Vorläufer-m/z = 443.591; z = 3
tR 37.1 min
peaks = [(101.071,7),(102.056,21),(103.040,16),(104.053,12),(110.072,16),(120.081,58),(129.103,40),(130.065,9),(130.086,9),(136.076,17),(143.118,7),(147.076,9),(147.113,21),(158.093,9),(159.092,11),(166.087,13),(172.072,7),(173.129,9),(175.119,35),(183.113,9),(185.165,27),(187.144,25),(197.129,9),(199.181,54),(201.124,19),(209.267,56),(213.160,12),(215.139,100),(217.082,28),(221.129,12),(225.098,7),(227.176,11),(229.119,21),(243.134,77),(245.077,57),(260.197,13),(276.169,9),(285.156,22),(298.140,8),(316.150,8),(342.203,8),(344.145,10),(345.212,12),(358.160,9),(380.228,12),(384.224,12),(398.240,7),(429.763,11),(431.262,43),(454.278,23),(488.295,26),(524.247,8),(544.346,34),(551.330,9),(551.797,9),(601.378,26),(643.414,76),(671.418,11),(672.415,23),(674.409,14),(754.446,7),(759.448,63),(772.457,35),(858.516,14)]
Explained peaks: {"imm. E": 102.056, "y1-NH3": 158.093, "y1": 175.119, "a2": 199.181, "b2": 227.176, "int. EVS-H2O": 298.140, "int. EVS": 316.150, "b3": 342.203, "int. DEV": 344.145, "int. LDE": 358.160, "y7²⁺": 380.228, "y8²⁺": 429.763, "y4": 488.295, "y10²⁺": 551.797, "y5": 601.378, "y6": 672.415, "y7": 759.448, "y8": 858.516}
Peptide call: LLDEVSALANKR
ID confidence: 99%
Mods: none; Intensity explained: 25%; Cleavages seen: 8 of 11; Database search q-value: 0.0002; Precursor neutral mass: 1327.751 Da; Stretches of unproven order: A9-K11

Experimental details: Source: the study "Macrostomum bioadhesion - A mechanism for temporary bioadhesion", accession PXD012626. The sample comes from Macrostomum lignano. Sample details: strain: DV1; material: tail tissue; extract: deglycosylated. The proteins had been digested by trypsin. The fragmentation method was HCD, and the measurements were made on Q Exactive.